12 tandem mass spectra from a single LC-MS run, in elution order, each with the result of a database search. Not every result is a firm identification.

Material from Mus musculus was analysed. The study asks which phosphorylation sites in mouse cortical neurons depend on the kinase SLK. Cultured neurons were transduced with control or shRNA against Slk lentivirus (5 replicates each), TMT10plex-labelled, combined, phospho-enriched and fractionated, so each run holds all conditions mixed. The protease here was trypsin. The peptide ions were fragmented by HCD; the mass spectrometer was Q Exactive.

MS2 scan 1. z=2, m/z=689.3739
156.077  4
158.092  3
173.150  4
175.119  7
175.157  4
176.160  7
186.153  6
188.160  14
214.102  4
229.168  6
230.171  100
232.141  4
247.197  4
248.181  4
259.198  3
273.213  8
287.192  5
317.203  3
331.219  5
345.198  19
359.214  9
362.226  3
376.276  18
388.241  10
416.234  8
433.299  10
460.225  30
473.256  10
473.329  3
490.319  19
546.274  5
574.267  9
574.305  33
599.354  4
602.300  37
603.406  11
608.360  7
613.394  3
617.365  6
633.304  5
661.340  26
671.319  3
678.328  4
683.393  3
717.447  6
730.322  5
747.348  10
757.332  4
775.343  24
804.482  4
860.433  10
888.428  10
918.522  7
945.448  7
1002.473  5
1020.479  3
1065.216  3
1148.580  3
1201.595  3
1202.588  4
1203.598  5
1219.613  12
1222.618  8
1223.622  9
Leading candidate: (+229.16)-DDNSNLGGK(+229.16), probability 0.99
Formula: C51[13C]8H98N14[15N]2O21
Matched intensity: 49%
Species: Mus musculus
Observed mass: 1376.733 Da
Fragment matches:
- 376.276: y1
- 433.299: y2
- 490.319: y3
- 603.406: y4
- 717.447: y5
- 804.482: y6
- 918.522: y7
- 345.198: b1
- 460.225: b2
- 574.267: b3
- 775.343: b5
- 888.428: b6
- 945.448: b7
- 1002.473: b8
- 757.332: b5-18
- 317.203: a1
- 546.274: a3
- 747.348: a5
- 860.433: a6
- 230.171: whole tag

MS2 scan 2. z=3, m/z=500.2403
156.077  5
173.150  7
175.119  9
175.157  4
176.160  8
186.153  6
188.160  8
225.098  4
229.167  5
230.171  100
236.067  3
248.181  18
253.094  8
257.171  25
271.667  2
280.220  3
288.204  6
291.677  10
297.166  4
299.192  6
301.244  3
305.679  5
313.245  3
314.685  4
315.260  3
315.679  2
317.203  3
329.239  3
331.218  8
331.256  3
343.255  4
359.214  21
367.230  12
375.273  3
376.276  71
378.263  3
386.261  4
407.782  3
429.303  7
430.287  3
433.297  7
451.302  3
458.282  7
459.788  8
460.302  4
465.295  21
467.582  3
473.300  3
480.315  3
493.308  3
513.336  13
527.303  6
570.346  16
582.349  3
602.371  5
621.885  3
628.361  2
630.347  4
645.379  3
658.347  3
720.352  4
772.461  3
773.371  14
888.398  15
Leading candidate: (+229.16)-EVS(+79.97)MDDHK(+229.16), probability 0.99
Formula: C54[13C]8H102N13[15N]2O23PS
Matched intensity: 53%
Species: Mus musculus
Observed mass: 1497.699 Da
Fragment matches:
- 376.276: y1
- 513.336: y2
- 257.171: y2(2+)
- 628.361: y3
- 314.685: y3(2+)
- 359.214: b1
- 458.282: b2
- 305.679: y3-18(2+)
- 527.303: b3-98
- 658.347: b4-98
- 773.371: b5-98
- 888.398: b6-98
- 331.218: a1
- 430.287: a2
- 467.582: parent-98(3+)
- 230.171: whole tag

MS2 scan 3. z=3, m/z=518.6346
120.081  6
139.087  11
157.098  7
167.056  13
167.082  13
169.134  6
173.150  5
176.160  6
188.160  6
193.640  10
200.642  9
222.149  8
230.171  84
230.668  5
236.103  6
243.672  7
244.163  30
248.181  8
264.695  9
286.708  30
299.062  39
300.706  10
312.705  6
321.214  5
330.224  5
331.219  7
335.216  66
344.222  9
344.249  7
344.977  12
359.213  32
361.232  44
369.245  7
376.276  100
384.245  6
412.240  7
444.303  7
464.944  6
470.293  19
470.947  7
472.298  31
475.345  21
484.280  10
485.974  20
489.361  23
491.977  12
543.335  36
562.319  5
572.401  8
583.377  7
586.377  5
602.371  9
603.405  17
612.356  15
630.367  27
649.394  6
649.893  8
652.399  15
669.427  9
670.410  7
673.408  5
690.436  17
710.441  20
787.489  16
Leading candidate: (+229.16)-RTLS(+79.97)PSNLK(+229.16), probability 0.99
Formula: C59[13C]8H119N16[15N]2O21P
Matched intensity: 43%
Species: Mus musculus
Observed mass: 1552.882 Da
Fragment matches:
- 376.276: y1
- 489.361: y2
- 603.405: y3
- 690.436: y4
- 787.489: y5
- 193.640: b1(2+)
- 244.163: b2(2+)
- 300.706: b3(2+)
- 586.377: y3-17
- 673.408: y4-17
- 470.293: b2-17
- 583.377: b3-17
- 669.427: b4-98
- 335.216: b4-98(2+)
- 484.280: b7-98(2+)
- 485.974: parent-98(3+)
- 230.171: whole tag

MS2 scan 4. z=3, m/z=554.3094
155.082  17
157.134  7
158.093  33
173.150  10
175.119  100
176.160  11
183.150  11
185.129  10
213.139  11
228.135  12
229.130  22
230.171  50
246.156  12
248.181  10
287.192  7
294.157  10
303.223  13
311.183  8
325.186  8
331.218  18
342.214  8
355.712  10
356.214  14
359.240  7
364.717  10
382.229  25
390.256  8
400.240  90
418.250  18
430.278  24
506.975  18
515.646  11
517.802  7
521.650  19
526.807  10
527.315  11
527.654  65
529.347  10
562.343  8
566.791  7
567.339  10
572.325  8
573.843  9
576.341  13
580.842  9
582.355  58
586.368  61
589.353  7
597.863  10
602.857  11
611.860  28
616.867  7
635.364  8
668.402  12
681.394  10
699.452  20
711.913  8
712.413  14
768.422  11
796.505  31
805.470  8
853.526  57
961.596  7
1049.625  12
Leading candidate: (+229.16)-TS(+79.97)PGRGPLGVALAR, probability 0.99
Formula: C66[13C]4H123N21[15N]O22P
Matched intensity: 65%
Species: Mus musculus
Observed mass: 1659.906 Da
Fragment matches:
- 175.119: y1
- 246.156: y2
- 359.240: y3
- 430.278: y4
- 529.347: y5
- 586.368: y6
- 699.452: y7
- 796.505: y8
- 853.526: y9
- 582.355: y12(2+)
- 331.218: b1
- 566.791: b9(2+)
- 158.093: y1-17
- 229.130: y2-17
- 342.214: y3-17
- 1049.625: y11-17
- 573.843: y12-17(2+)
- 616.867: y13-98(2+)
- 400.240: b2-98
- 355.712: b5-98(2+)
- 517.802: b9-98(2+)
- 567.339: b10-98(2+)
- 602.857: b11-98(2+)
- 303.223: a1
- 521.650: parent-98(3+)
- 155.082: internal PG
- 157.134: internal AL-28
- 185.129: internal AL
- 228.135: internal GVA
- 311.183: internal PGR
- 325.186: internal GPLG
- 230.171: whole tag

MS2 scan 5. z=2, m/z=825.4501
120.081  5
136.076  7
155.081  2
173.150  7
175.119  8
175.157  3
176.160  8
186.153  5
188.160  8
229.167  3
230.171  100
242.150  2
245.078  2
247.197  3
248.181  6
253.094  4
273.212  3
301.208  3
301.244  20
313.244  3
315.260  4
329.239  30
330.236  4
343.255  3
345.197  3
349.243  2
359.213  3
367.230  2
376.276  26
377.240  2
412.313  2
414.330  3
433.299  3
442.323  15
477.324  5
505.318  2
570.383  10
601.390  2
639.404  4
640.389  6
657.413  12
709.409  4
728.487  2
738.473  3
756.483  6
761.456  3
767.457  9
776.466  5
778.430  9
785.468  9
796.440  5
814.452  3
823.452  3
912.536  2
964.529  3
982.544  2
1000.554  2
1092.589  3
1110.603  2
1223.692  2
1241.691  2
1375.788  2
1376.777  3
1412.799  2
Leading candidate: (+229.16)-VIQSVSS(+79.97)YTK(+229.16), probability 0.80 / (+229.16)-VIQSVS(+79.97)SYTK(+229.16), probability 0.15
Too few site-determining ions to place the modification firmly.
Species: Mus musculus
Observed mass: 1648.886 Da
Fragment matches for the leading candidate:
- 376.276: y1
- 477.324: y2
- 640.389: y3
- 329.239: b1
- 442.323: b2
- 570.383: b3
- 657.413: b4
- 756.483: b5
- 709.409: y4-98
- 796.440: y5-98
- 982.544: y7-98
- 1110.603: y8-98
- 1223.692: y9-98
- 639.404: b4-18
- 738.473: b5-18
- 912.536: b7-98
- 301.244: a1
- 414.330: a2
- 728.487: a5
- 776.466: parent-98(2+)
- 136.076: immonium Y
- 230.171: whole tag

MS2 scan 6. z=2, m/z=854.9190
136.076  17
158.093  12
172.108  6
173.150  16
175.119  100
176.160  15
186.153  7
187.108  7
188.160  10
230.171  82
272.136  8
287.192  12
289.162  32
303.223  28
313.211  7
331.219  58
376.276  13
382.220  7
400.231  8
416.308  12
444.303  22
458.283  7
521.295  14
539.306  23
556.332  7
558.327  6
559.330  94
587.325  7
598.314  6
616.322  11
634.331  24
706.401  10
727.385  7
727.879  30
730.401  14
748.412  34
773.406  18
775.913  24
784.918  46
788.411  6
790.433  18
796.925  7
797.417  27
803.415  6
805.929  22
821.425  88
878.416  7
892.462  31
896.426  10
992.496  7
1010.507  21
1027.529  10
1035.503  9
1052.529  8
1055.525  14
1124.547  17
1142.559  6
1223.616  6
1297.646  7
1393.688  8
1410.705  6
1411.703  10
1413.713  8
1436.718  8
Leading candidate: (+229.16)-TIDFDAYS(+79.97)VGRR, probability 0.99
Formula: C69[13C]4H115N19[15N]O25P
Matched intensity: 55%
Species: Mus musculus
Observed mass: 1707.823 Da
Fragment matches:
- 175.119: y1
- 331.219: b1
- 444.303: b2
- 559.330: b3
- 706.401: b4
- 821.425: b5
- 892.462: b6
- 1055.525: b7
- 158.093: y1-17
- 313.211: y2-18
- 556.332: y5-98
- 790.433: y7-98
- 1052.529: y9-98
- 803.415: b5-18
- 1124.547: b8-98
- 1223.616: b9-98
- 303.223: a1
- 416.308: a2
- 1027.529: a7
- 805.929: parent-98(2+)
- 136.076: immonium Y
- 230.171: whole tag

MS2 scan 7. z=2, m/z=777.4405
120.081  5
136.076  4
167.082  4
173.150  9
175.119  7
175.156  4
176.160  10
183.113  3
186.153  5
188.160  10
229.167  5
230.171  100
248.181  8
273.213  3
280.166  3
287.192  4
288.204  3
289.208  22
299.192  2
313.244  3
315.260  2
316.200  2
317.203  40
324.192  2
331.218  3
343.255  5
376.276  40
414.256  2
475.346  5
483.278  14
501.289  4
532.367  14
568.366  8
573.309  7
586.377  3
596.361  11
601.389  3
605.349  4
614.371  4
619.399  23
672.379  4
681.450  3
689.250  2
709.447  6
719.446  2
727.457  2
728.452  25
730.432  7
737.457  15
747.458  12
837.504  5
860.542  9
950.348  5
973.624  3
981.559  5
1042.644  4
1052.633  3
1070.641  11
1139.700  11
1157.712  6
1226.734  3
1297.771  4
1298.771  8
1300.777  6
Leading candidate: (+229.16)-SPS(+79.97)LLQSGVK(+229.16), probability 0.98
Formula: C60[13C]8H119N14[15N]2O22P
Matched intensity: 63%
Species: Mus musculus
Observed mass: 1552.866 Da
Fragment matches:
- 376.276: y1
- 475.346: y2
- 532.367: y3
- 619.399: y4
- 747.458: y5
- 860.542: y6
- 973.624: y7
- 317.203: b1
- 414.256: b2
- 601.389: y4-18
- 730.432: y5-17
- 1042.644: y8-98
- 1139.700: y9-98
- 483.278: b3-98
- 596.361: b4-98
- 709.447: b5-98
- 837.504: b6-98
- 981.559: b8-98
- 289.208: a1
- 728.452: parent-98(2+)
- 230.171: whole tag

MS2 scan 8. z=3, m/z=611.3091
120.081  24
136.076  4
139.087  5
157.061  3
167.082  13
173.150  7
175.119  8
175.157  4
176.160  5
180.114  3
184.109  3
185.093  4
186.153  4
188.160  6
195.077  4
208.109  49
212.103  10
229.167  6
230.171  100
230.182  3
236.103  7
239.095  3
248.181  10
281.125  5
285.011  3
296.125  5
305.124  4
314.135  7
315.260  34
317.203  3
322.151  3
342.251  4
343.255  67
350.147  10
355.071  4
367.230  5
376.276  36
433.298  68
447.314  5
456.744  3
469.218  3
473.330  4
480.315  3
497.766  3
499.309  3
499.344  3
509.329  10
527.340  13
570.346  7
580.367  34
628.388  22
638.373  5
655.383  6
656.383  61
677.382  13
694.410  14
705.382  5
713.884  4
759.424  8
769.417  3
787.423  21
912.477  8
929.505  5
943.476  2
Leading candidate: (+229.16)-IPSEMSS(+79.97)PNFGK(+229.16), probability 0.75 / (+229.16)-IPSEMS(+79.97)SPNFGK(+229.16), probability 0.25
Too few site-determining ions to place the modification firmly.
Species: Mus musculus
Observed mass: 1830.905 Da
Fragment matches for the leading candidate:
- 376.276: y1
- 433.298: y2
- 580.367: y3
- 694.410: y4
- 343.255: b1
- 527.340: b3
- 656.383: b4
- 787.423: b5
- 677.382: y4-17
- 509.329: b3-18
- 638.373: b4-18
- 769.417: b5-18
- 943.476: b7-98
- 315.260: a1
- 499.344: a3
- 628.388: a4
- 759.424: a5
- 167.082: internal PS-18
- 184.109: internal PN-28
- 185.093: internal PS
- 212.103: internal PN
- 296.125: internal PSE-18
- 314.135: internal PSE
- 120.081: immonium F
- 230.171: whole tag

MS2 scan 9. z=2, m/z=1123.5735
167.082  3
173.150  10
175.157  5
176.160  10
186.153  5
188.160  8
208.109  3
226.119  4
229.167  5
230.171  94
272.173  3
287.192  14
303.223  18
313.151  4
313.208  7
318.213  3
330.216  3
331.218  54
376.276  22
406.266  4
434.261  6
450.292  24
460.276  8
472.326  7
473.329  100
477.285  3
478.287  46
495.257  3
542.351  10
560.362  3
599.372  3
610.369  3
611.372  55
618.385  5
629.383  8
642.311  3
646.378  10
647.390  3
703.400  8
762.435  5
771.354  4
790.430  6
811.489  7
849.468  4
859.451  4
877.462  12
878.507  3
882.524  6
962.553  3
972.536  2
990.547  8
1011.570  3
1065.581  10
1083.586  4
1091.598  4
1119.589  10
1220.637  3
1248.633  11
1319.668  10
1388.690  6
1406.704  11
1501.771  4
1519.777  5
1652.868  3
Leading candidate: (+229.16)-TFPAGSSLEEASLS(+79.97)SPK(+229.16), probability 0.50 / (+229.16)-TFPAGSSLEEASLSS(+79.97)PK(+229.16), probability 0.45 / (+229.16)-TFPAGSSLEEAS(+79.97)LSSPK(+229.16), probability 0.05
Too few site-determining ions to place the modification firmly.
Species: Mus musculus
Observed mass: 2245.132 Da
Fragment matches for the leading candidate:
- 376.276: y1
- 473.329: y2
- 560.362: y3
- 331.218: b1
- 478.287: b2
- 646.378: b4
- 703.400: b5
- 790.430: b6
- 877.462: b7
- 990.547: b8
- 1119.589: b9
- 1248.633: b10
- 1319.668: b11
- 1406.704: b12
- 1519.777: b13
- 542.351: y3-18
- 629.383: y4-98
- 460.276: b2-18
- 859.451: b7-18
- 972.536: b8-18
- 1388.690: b12-18
- 1501.771: b13-18
- 303.223: a1
- 450.292: a2
- 618.385: a4
- 762.435: a6
- 849.468: a7
- 962.553: a8
- 1091.598: a9
- 1220.637: a10
- 226.119: internal PAG
- 313.151: internal PAGS
- 230.171: whole tag

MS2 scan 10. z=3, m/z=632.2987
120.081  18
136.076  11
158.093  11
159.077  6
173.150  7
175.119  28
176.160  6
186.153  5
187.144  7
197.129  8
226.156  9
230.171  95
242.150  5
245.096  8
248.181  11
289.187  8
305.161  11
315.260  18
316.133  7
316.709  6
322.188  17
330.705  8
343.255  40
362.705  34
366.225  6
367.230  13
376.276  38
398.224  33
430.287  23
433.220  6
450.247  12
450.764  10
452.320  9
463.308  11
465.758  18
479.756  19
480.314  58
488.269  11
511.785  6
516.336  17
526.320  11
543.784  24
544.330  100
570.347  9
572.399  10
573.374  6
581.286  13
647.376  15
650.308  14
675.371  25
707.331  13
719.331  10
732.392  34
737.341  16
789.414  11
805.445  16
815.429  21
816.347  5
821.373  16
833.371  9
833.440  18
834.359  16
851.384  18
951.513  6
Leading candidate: (+229.16)-LSNMGTLNSS(+79.97)MQFR, probability 0.90 / (+229.16)-LSNMGTLNS(+79.97)SMQFR, probability 0.05
Too few site-determining ions to place the modification firmly.
Formula: C73[13C]4H129N21[15N]O27PS2
Matched intensity: 54%
Species: Mus musculus
Observed mass: 1893.874 Da
Fragment matches for the leading candidate:
- 175.119: y1
- 322.188: y2
- 450.247: y3
- 581.286: y4
- 343.255: b1
- 430.287: b2
- 544.330: b3
- 675.371: b4
- 732.392: b5
- 833.440: b6
- 158.093: y1-17
- 305.161: y2-17
- 433.220: y3-17
- 650.308: y5-98
- 737.341: y6-98
- 851.384: y7-98
- 526.320: b3-18
- 815.429: b6-18
- 315.260: a1
- 516.336: a3
- 647.376: a4
- 805.445: a6
- 159.077: internal GT
- 120.081: immonium F
- 230.171: whole tag

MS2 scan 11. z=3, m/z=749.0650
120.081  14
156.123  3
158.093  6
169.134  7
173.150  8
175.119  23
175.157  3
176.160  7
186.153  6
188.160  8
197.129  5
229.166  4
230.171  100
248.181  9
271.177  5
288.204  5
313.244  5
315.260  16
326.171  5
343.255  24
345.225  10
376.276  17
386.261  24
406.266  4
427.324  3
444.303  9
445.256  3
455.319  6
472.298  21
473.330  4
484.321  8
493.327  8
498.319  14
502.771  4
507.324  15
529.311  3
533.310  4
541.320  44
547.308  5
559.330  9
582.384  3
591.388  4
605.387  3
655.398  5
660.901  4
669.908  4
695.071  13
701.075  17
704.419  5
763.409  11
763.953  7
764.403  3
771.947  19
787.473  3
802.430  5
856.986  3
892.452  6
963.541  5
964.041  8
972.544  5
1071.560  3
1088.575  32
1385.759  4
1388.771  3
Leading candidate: (+229.16)-LESPK(+229.16)PVES(+79.97)FASM(+15.99)LR, probability 0.80 / (+229.16)-LES(+79.97)PK(+229.16)PVESFASM(+15.99)LR, probability 0.15
Too few site-determining ions to place the modification firmly.
Species: Mus musculus
Observed mass: 2244.173 Da
Fragment matches for the leading candidate:
- 175.119: y1
- 288.204: y2
- 343.255: b1
- 472.298: b2
- 559.330: b3
- 507.324: b5(2+)
- 605.387: b7(2+)
- 669.908: b8(2+)
- 158.093: y1-17
- 271.177: y2-17
- 529.311: y5-64
- 541.320: b3-18
- 498.319: b5-18(2+)
- 660.901: b8-18(2+)
- 704.419: b9-98(2+)
- 856.986: b12-98(2+)
- 315.260: a1
- 444.303: a2
- 326.171: internal PVE
- 120.081: immonium F
- 230.171: whole tag

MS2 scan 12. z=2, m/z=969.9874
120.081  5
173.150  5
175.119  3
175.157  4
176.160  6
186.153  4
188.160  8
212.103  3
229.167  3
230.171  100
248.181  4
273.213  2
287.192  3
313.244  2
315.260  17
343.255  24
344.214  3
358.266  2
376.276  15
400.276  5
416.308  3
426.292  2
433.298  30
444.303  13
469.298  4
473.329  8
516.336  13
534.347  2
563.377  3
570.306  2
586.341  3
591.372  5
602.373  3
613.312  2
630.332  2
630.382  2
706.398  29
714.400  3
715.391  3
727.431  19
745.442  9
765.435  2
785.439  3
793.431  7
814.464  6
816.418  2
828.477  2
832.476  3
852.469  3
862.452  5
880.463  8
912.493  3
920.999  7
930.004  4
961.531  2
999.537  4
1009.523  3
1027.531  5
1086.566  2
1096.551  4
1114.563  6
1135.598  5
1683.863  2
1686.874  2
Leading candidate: (+229.16)-LTFDSSFS(+79.97)PNTGK(+229.16), probability 0.65 / (+229.16)-LTFDSSFSPNT(+79.97)GK(+229.16), probability 0.30
Too few site-determining ions to place the modification firmly.
Species: Mus musculus
Observed mass: 1937.960 Da
Fragment matches for the leading candidate:
- 376.276: y1
- 433.298: y2
- 534.347: y3
- 745.442: y5
- 343.255: b1
- 444.303: b2
- 591.372: b3
- 706.398: b4
- 793.431: b5
- 880.463: b6
- 1027.531: b7
- 358.266: y1-18
- 516.336: y3-18
- 630.382: y4-18
- 727.431: y5-18
- 814.464: y6-98
- 961.531: y7-98
- 1135.598: y9-98
- 426.292: b2-18
- 862.452: b6-18
- 1009.523: b7-18
- 1096.551: b8-98
- 315.260: a1
- 416.308: a2
- 563.377: a3
- 765.435: a5
- 852.469: a6
- 999.537: a7
- 920.999: parent-98(2+)
- 212.103: internal PN
- 120.081: immonium F
- 230.171: whole tag